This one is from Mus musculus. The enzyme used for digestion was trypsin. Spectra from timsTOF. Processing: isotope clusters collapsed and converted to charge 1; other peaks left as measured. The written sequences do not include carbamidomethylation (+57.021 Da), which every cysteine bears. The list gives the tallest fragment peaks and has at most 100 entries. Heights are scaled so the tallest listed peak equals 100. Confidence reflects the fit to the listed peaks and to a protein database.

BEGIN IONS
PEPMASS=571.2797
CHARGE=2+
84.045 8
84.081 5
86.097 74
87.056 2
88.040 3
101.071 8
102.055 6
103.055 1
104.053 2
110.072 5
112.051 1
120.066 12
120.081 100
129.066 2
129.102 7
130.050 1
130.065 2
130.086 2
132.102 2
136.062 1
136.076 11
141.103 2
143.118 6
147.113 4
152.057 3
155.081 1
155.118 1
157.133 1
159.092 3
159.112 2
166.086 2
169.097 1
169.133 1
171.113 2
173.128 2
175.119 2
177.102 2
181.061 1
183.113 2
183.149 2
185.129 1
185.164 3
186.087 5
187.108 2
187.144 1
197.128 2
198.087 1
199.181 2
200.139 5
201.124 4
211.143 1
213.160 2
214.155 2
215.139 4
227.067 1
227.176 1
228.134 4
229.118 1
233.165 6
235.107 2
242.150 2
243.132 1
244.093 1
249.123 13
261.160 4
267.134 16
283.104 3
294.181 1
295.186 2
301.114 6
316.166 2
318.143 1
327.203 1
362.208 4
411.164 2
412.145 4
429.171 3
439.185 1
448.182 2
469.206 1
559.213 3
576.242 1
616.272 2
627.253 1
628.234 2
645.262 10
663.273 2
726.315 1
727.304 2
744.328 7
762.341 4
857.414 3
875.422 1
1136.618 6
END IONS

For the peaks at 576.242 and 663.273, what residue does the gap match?
The separation is 87.031, consistent with serine (S) at residue mass 87.032.

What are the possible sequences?
QDGQFSVLFT (confident, 99%)

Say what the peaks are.
84.045 imm. Q-NH3, 86.097 imm. L/I, 88.040 imm. D, 101.071 a_1, 102.055 y_1-H2O, 120.066 y_1, 120.081 imm. F, 159.112 int SV-CO, 169.097 int SV-H2O, 185.164 int VL-CO, 186.087 int GQ, 187.108 int SV, 213.160 int VL, 227.067 b_2-NH3, 233.165 int LF-CO, 235.107 int FS, 244.093 b_2, 249.123 y_2-H2O, 261.160 int LF, 267.134 y_2, 283.104 b_3-H2O, 301.114 b_3, 362.208 y_3-H2O, 411.164 b_4-H2O, 412.145 b_4-NH3, 429.171 b_4, 448.182 int DGQF, 559.213 b_5-NH3, 576.242 b_5, 645.262 b_6-H2O, 663.273 b_6, 744.328 b_7-H2O, 762.341 b_7, 857.414 b_8-H2O, 875.422 b_8

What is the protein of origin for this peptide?
Alpha-2-HS-glycoprotein (AHSG, P12763, Bos taurus), residues 121 to 130.

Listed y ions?
y1 and y2.

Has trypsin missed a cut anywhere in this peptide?
None.

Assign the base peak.
The peak at m/z 120.081 is the ion imm. F, which here means the immonium ion of phenylalanine.